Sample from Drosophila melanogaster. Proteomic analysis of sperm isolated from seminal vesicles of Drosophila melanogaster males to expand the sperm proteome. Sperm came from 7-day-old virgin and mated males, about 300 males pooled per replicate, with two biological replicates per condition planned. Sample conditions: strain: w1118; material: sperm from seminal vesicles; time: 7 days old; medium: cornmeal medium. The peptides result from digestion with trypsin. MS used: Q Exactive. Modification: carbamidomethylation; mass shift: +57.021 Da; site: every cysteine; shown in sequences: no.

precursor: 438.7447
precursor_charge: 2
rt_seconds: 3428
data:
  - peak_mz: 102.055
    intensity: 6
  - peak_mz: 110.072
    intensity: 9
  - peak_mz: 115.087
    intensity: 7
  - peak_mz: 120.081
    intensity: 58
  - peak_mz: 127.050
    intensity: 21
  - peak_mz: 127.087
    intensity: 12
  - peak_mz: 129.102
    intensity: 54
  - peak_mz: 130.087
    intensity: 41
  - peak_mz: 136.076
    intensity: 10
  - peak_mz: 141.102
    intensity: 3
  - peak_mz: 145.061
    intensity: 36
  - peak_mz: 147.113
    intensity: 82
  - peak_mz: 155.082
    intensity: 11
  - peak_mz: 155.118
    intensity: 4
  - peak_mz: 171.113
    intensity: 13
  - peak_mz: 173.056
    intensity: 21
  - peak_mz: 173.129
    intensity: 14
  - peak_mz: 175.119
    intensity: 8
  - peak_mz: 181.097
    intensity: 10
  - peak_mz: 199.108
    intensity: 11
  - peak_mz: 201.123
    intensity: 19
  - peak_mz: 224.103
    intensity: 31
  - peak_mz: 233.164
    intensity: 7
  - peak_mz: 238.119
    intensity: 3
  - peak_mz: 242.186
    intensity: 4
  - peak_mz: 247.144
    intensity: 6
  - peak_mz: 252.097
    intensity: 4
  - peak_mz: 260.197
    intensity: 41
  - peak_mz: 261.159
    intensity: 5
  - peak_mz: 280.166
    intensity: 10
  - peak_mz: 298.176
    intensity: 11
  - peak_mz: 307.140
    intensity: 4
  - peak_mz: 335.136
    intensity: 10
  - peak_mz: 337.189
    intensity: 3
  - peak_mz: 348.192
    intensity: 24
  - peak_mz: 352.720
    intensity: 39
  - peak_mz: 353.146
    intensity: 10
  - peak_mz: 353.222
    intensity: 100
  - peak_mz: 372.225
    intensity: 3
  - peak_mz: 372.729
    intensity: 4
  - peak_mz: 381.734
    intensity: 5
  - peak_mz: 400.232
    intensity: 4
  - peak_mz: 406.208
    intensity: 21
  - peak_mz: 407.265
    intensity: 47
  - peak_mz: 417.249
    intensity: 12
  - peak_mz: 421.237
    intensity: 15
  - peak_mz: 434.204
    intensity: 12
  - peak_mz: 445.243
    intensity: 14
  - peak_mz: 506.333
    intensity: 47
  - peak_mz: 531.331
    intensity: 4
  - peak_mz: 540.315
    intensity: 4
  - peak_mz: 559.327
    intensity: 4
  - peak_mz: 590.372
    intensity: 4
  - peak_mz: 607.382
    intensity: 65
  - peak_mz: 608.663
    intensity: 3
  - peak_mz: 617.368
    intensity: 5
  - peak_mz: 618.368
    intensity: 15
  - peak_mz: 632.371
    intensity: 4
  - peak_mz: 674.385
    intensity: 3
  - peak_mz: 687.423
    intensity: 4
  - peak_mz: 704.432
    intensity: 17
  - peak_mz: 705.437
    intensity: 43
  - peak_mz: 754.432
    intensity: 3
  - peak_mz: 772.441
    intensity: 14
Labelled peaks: {"y1": 147.113, "y2": 260.197, "y3": 407.265, "y4": 506.333, "y5": 607.382, "y6": 704.432, "y6++": 352.720, "b2": 173.056, "y1-H2O": 129.102, "y1-NH3": 130.087, "y2-H2O": 242.186, "y7-H2O++": 372.225, "b3-H2O": 252.097, "b4-H2O": 353.146, "a2": 145.061, "GP-CO internal": 127.087, "GP internal": 155.082, "PT-CO internal": 171.113, "TV-CO internal": 173.129, "PT-H2O internal": 181.097, "PT internal": 199.108, "TV internal": 201.123, "FL-CO internal": 233.164, "VF internal": 247.144, "FL internal": 261.159, "PTV-H2O internal": 280.166, "PTV internal": 298.176, "TVF internal": 348.192, "PTVF internal": 445.243, "immonium F": 120.081}
Best match: DGPTVFLK
Conf.: confident, 99%
Close rivals: none found
Formula: C41H65N9O12; Precursor mass error: -0.5 ppm; Intensity explained: 65%; Bond coverage: 6 of 7; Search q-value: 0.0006; Observed mass: 875.475 Da